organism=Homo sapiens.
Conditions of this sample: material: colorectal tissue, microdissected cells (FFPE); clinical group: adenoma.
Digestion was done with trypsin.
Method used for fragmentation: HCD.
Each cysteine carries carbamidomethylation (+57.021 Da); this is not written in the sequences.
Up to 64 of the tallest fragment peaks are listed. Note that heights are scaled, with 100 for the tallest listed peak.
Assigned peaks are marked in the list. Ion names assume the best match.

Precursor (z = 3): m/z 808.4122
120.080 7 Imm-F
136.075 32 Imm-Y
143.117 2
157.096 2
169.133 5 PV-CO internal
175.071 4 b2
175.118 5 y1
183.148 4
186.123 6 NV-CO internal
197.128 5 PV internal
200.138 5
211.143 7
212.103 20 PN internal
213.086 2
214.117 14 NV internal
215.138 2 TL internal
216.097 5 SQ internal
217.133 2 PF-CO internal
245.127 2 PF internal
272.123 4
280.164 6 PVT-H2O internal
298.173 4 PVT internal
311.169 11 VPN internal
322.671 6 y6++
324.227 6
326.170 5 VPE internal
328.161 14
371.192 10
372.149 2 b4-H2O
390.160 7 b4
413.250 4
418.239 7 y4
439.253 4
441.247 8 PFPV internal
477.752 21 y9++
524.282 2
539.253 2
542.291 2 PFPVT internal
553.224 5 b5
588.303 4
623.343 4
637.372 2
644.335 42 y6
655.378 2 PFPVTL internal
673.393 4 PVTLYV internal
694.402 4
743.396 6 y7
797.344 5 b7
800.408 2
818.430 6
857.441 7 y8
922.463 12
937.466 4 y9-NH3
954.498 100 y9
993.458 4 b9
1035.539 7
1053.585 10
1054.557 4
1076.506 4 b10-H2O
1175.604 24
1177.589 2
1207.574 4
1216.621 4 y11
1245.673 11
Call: SSSQYPFPVTLYVPNVPEGSVR (99%)
Matched intensity: 69%
Protein: Rab GTPase-activating protein 1-like (RABGAP1L, Q5R372)
Location: 160-181
Neutral mass: 2422.215 Da
Residues whose order the peaks leave open: S3-Q4, P6-F7, P8-V9, T10-L11, Y12-V13, P17-E18, G19-V21